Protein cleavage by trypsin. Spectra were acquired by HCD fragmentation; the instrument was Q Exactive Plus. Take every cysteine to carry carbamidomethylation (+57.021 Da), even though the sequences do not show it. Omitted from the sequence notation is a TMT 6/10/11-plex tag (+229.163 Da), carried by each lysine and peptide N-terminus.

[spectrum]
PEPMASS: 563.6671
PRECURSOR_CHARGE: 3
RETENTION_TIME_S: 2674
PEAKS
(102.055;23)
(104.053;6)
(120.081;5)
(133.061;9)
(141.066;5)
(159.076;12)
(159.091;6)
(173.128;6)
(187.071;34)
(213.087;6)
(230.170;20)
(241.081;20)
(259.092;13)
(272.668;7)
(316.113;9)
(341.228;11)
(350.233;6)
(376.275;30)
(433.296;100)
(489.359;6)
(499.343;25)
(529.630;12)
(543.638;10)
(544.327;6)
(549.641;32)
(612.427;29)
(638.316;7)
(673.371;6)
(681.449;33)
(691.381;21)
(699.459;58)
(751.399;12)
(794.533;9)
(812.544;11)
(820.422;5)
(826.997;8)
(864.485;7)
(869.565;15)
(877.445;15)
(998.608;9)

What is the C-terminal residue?
K (lysine).

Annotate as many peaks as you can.
immonium E at 102.055, GE-28 internal at 159.076, GE internal at 187.071, whole tag at 230.170, EE-18 internal at 241.081, EE internal at 259.092, y3-18^2+ at 272.668, GEE internal at 316.113, y1 at 376.275, y2 at 433.296, b3 at 499.343, y3-18 at 544.327, b4 at 612.427, y4-18 at 673.371, b5-18 at 681.449, y4 at 691.381, b5 at 699.459, b6-18 at 794.533, b6 at 812.544, y5 at 820.422, b7 at 869.565, y6 at 877.445, b8 at 998.608

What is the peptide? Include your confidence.
VGLLSIGEEEGK (confidence 0.99)

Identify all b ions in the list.
b3, b4, b5, b6, b7 and b8.

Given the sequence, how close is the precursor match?
With a calculated m/z of 563.6660, the error comes to +1.9 ppm.

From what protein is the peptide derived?
Phosphate acyltransferase (plsX, A0A6P1ZE44), residues 196 to 207.